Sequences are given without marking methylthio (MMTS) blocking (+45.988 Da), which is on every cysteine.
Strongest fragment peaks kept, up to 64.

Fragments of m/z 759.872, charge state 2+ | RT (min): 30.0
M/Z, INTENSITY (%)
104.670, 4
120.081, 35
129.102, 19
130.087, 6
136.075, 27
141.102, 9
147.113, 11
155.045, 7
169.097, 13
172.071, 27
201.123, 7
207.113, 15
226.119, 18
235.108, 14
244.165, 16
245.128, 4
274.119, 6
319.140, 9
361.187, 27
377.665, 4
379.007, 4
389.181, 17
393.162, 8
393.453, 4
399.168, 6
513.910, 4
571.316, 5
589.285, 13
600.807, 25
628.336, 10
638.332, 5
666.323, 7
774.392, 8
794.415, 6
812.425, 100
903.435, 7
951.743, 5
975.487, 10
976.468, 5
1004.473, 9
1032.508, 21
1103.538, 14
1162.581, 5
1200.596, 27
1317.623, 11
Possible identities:
- GNFPAGYPSGGGGGPVK: 99%
Modified residues: none
Chemical formula: C68H99N19O21
Theoretical neutral mass: 1517.7263 Da
Matched intensity: 69%
Backbone bonds with an ion: 9 of 16
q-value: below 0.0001
Stretches of unproven order: G1-N2, P8-S9, G11-V16
What each peak is: 147.11 -> y1+, 571.32 -> y7+, 628.34 -> y8+, 812.43 -> y10+, 975.49 -> y11+, 1032.51 -> y12+, 1103.54 -> y13+, 1200.60 -> y14+, 600.81 -> y14++, 172.07 -> b2+, 319.14 -> b3+, 129.10 -> y1-H2O+, 130.09 -> y1-NH3+, 794.42 -> y10-H2O+, 155.05 -> b2-NH3+, 399.17 -> b4-NH3+, 141.10 -> int PA-CO, 169.10 -> int PA, 226.12 -> int PAG, 245.13 -> int FP, 389.18 -> int PAGY, 120.08 -> imm F, 136.08 -> imm Y

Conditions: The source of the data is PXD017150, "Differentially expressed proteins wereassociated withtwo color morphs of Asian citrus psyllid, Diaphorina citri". The sample analysed here came from Diaphorina citri. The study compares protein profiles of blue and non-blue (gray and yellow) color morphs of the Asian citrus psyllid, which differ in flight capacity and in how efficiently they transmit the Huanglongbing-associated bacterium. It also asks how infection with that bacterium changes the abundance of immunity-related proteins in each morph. Proteins were digested with trypsin. Data acquired on Q Exactive.